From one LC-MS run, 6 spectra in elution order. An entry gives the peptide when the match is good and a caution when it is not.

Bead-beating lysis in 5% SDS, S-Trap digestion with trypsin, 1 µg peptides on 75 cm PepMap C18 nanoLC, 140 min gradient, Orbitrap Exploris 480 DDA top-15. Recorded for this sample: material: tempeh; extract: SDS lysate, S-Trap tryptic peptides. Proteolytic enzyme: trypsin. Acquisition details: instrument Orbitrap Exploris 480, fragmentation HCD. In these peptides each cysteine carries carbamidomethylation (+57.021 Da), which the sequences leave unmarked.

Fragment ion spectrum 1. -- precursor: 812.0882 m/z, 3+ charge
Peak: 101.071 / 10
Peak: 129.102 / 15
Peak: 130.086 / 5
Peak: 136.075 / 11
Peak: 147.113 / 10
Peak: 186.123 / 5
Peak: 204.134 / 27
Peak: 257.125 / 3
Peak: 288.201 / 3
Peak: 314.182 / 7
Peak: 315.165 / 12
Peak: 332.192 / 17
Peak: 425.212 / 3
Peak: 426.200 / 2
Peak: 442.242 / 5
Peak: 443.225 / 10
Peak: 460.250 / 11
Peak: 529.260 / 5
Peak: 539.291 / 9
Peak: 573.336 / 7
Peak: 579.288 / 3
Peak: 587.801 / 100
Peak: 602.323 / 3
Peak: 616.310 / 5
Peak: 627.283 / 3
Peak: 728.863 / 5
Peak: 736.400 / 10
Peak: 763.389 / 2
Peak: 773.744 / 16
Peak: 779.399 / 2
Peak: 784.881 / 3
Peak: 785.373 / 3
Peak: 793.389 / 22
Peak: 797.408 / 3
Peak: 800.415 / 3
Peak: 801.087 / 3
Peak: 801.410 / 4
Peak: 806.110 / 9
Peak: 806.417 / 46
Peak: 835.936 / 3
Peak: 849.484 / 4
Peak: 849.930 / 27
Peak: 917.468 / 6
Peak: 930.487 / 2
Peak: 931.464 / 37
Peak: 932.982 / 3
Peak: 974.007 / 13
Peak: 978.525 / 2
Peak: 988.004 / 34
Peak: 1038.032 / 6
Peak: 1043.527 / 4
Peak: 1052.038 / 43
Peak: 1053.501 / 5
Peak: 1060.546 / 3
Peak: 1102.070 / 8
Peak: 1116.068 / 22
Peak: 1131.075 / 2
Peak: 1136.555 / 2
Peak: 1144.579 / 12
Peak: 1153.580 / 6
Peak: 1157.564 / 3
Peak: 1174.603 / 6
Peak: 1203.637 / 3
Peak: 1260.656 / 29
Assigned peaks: 147.113 (y1 +K), 204.134 (y2 +G), 332.192 (y3 +Q), 460.250 (y4 +Q), 573.336 (y5 +I), 736.400 (y6 +Y), 849.484 (y7 +I), 978.525 (y8 +E), 1203.637 (y10 +PQ), 602.323 (y10²⁺), 1260.656 (y11 +G), 773.744 (y20³⁺), 1060.546 (b9), 1174.603 (b10 +N), 587.801 (b10²⁺), 616.310 (b11²⁺ +G), 728.863 (b13²⁺ +PQ), 793.389 (b14²⁺ +E), 849.930 (b15²⁺ +I), 931.464 (b16²⁺ +Y), 988.004 (b17²⁺ +I), 1052.038 (b18²⁺ +Q), 1116.068 (b19²⁺ +Q), 1144.579 (b20²⁺ +G), 129.102 (y1-H2O), 130.086 (y1-NH3), 186.123 (y2-H2O), 314.182 (y3-H2O), 315.165 (y3-NH3), 442.242 (y4-H2O), 443.225 (y4-NH3), 1043.527 (b9-NH3), 1157.564 (b10-NH3), 579.288 (b10-NH3²⁺), 784.881 (b14-NH3²⁺), 806.417 (p-NH3³⁺), 257.125 (internal QQ), 101.071 (immonium Q), 136.075 (immonium Y)
Top candidate: N[+0.9840]ALRRPSYTNGPQEIYIQQGK
Probability: 55%
Runners-up: NALRRPSYTN[+0.9840]GPQEIYIQQGK (confidence 35%)
The site of the modification is ambiguous.
Precursor neutral mass: 2433.243 Da

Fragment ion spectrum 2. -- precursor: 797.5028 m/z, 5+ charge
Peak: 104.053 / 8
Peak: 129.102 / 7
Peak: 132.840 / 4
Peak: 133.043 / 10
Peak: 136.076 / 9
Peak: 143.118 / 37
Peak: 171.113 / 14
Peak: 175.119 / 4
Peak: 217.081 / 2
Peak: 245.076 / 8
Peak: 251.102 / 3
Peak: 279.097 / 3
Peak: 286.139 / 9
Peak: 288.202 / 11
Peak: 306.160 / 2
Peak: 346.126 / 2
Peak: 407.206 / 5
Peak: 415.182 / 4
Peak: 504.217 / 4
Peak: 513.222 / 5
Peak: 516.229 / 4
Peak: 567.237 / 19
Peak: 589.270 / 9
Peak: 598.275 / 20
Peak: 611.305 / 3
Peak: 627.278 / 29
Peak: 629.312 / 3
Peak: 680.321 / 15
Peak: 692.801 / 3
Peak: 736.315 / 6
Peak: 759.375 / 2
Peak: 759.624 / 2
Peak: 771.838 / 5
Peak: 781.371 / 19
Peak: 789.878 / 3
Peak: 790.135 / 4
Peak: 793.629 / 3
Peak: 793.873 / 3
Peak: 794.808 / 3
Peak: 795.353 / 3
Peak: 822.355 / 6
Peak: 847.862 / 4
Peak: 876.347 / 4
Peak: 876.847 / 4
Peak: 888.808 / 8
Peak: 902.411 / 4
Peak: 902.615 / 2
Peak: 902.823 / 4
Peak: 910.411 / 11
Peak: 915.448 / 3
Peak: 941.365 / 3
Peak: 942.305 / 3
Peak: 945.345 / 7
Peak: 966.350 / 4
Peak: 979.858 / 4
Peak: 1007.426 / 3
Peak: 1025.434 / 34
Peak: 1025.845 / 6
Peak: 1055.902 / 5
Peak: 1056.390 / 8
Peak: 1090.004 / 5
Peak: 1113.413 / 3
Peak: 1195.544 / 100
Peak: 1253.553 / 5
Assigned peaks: -
Top candidate: unassigned
Precursor neutral mass: 3982.478 Da

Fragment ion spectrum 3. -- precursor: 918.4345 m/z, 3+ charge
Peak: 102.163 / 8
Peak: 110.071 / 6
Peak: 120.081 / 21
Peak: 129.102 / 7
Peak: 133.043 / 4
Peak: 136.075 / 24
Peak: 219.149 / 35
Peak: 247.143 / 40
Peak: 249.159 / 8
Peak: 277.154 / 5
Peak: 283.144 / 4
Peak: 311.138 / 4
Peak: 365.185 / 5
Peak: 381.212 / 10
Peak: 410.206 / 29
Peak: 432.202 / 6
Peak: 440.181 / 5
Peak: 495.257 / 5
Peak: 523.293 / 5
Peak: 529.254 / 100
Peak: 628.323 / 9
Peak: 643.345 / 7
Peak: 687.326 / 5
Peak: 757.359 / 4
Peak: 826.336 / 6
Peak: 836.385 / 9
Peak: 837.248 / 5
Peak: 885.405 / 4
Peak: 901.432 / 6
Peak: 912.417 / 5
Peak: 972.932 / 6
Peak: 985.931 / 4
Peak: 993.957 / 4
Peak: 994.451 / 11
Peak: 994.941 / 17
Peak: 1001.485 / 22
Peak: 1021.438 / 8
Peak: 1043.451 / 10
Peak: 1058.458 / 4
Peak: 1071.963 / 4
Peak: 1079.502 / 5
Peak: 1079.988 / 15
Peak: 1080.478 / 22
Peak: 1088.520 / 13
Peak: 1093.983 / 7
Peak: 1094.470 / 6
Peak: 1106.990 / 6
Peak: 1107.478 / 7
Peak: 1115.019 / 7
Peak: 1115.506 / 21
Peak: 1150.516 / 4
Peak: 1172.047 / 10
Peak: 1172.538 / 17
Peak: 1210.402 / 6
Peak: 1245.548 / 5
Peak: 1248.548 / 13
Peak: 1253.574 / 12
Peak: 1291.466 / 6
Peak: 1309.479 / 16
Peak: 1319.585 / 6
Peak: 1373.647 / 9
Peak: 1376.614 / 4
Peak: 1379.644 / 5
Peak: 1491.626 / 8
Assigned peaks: -
Top candidate: not identified
Precursor neutral mass: 2752.282 Da

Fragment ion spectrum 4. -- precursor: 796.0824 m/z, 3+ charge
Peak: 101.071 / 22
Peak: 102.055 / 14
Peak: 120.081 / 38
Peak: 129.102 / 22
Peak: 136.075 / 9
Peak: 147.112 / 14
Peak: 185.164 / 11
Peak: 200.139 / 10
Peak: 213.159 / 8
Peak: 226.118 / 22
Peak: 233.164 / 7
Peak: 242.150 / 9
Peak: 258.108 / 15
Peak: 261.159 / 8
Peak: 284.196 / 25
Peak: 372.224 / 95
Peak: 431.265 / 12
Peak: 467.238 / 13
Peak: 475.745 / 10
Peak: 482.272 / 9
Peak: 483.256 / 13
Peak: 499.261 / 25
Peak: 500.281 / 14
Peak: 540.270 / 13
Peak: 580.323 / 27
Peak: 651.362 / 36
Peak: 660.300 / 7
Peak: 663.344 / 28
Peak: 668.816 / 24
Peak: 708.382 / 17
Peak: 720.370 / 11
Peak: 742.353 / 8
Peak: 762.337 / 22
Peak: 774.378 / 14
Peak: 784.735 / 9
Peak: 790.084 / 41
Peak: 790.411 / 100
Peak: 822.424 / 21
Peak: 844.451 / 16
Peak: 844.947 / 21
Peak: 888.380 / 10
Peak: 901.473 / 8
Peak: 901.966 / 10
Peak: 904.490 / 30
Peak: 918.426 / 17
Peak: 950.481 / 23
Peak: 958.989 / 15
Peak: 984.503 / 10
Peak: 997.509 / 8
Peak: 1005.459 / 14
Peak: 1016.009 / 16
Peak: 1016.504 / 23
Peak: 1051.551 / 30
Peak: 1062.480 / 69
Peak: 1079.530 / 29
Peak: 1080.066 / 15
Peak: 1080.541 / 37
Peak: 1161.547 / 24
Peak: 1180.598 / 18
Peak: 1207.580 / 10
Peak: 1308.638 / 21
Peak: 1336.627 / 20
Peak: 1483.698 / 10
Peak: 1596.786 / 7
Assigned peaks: 997.509 (y8), 499.261 (y8²⁺), 844.451 (y14²⁺), 901.473 (y15²⁺ +N), 958.989 (y16²⁺ +N[+0.9840]), 1016.009 (y17²⁺ +N), 1080.066 (y18²⁺ +K), 720.370 (y18³⁺), 950.481 (y16-NH3²⁺), 101.071 (a1), 200.139 (a2), 790.084 (p-H2O³⁺), 790.411 (p-NH3³⁺), 102.055 (immonium E), 120.081 (immonium F), 844.947 (y14²⁺ 13C), 1016.504 (y17²⁺ 13C)
Top candidate: QVKNN[+0.9840]NPFSFLVPPQESQRR
Probability: 45%
Runners-up: QVKNNN[+0.9840]PFSFLVPPQESQRR (confidence 35%); anything else (confidence 20%)
The site of the modification is ambiguous.
Precursor neutral mass: 2385.225 Da

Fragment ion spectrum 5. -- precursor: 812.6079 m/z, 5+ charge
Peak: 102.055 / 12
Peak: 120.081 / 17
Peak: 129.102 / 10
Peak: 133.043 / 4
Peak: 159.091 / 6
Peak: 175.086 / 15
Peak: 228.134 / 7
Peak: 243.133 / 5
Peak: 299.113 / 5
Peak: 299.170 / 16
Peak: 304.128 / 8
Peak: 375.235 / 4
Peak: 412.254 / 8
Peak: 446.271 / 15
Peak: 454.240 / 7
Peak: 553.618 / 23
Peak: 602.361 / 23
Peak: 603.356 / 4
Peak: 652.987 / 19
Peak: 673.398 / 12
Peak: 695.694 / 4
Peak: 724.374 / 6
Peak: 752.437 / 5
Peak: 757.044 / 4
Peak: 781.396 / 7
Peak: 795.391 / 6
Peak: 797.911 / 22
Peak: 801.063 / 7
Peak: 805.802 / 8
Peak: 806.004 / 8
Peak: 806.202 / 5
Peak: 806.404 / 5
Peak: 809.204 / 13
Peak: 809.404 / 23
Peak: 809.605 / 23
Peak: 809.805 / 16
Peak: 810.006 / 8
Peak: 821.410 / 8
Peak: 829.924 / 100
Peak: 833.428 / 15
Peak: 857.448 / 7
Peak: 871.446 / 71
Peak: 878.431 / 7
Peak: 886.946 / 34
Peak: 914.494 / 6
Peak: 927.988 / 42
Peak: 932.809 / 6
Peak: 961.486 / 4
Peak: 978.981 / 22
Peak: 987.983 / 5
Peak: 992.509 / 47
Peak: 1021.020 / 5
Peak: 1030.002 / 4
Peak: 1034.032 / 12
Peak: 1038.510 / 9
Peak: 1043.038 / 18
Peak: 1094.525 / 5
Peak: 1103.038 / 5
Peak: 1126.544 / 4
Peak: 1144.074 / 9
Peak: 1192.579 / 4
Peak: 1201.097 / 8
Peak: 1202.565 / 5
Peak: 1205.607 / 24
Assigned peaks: 375.235 (y3 +LSR), 446.271 (y4 +A), 602.361 (y6 +GV), 673.398 (y7 +A), 833.428 (y8 +C), 961.486 (y9 +Q), 1205.607 (y11 +PF), 724.374 (y13²⁺ +NK), 781.396 (y14²⁺ +N), 829.924 (y15²⁺ +P), 553.618 (y15³⁺), 886.946 (y16²⁺ +N), 987.983 (y17²⁺ +W[+15.9949]), 1038.510 (y18²⁺ +T), 228.134 (b2 +LN), 299.170 (b3 +A), 412.254 (b4 +L), 797.911 (b15²⁺), 871.446 (b16²⁺ +F), 927.988 (b17²⁺ +I), 992.509 (b18²⁺ +E), 1043.038 (b19²⁺ +T), 695.694 (b19³⁺), 1144.074 (b20²⁺ +W[+15.9949]), 1201.097 (b21²⁺ +N), 801.063 (b21³⁺), 821.410 (y15-NH3²⁺), 878.431 (y16-NH3²⁺), 978.981 (y17-H2O²⁺), 1030.002 (y18-NH3²⁺), 1034.032 (b19-H2O²⁺), 1192.579 (b21-NH3²⁺), 809.204 (p-NH3⁵⁺), 243.133 (internal IE), 304.128 (internal TW[+15.9949]), 454.240 (internal PNNK), 102.055 (immonium E), 120.081 (immonium F), 133.043 (immonium C(cam)), 159.091 (immonium W), 809.404 (p-NH3⁵⁺ 13C), 809.605 (p-NH3⁵⁺ 13C2), 809.805 (p-NH3⁵⁺ 13C3)
Top candidate: LNALKPDNRIESEGGFIETW[+15.9949]NPNNKPFQCAGVALSR
Probability: 90%
Monoisotopic mass: 4058.0068 Da
Precursor neutral mass: 4058.003 Da

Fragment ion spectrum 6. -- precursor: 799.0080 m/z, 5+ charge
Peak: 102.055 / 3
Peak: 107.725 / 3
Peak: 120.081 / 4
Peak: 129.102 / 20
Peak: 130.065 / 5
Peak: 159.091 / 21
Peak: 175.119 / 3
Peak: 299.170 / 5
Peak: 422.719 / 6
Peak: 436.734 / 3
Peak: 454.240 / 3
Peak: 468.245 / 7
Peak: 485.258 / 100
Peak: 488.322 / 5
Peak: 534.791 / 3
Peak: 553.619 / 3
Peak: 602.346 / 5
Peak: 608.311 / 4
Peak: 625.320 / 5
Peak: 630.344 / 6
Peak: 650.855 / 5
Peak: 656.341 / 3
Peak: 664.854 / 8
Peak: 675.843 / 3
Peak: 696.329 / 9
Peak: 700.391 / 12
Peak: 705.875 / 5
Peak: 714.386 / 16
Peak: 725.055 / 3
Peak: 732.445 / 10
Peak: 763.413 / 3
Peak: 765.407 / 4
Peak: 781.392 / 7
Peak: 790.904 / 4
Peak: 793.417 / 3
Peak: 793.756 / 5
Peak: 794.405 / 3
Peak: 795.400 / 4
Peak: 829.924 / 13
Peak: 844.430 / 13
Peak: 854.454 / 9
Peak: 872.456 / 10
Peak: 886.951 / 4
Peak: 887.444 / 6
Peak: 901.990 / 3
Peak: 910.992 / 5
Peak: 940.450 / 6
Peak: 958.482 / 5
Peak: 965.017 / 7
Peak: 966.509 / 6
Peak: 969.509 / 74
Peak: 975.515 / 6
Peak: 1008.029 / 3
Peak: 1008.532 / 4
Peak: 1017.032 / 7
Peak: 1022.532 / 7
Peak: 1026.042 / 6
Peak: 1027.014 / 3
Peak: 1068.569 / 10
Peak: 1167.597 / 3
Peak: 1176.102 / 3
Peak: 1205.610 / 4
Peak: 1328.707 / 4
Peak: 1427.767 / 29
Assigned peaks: -
Top candidate: unknown
Precursor neutral mass: 3990.004 Da